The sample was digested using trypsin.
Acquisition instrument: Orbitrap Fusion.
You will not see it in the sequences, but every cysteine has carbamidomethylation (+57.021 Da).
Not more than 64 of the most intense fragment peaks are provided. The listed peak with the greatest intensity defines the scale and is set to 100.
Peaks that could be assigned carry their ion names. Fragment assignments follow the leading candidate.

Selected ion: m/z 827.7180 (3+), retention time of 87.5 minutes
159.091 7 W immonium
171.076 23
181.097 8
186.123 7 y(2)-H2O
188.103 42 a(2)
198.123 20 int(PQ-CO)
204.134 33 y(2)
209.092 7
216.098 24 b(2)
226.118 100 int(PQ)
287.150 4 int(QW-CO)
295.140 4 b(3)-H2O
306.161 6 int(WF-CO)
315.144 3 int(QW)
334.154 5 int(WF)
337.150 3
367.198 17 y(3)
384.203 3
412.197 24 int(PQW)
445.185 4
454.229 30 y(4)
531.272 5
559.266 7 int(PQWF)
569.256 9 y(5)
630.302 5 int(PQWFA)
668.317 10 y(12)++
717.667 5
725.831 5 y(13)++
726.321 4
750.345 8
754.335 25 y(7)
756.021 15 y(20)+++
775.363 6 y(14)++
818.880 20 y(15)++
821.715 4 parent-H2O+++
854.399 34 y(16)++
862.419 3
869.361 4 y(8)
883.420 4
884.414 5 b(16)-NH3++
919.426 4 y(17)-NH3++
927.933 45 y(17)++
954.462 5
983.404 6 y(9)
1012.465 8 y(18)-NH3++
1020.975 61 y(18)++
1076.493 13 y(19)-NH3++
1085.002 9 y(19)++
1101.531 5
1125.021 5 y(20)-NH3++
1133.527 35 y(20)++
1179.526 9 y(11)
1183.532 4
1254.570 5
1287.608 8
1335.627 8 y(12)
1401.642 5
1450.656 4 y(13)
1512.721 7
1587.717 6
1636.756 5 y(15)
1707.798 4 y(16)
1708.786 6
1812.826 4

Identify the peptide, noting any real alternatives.
NTPQWFASVDRPVNDGQDSYGK, probability 99%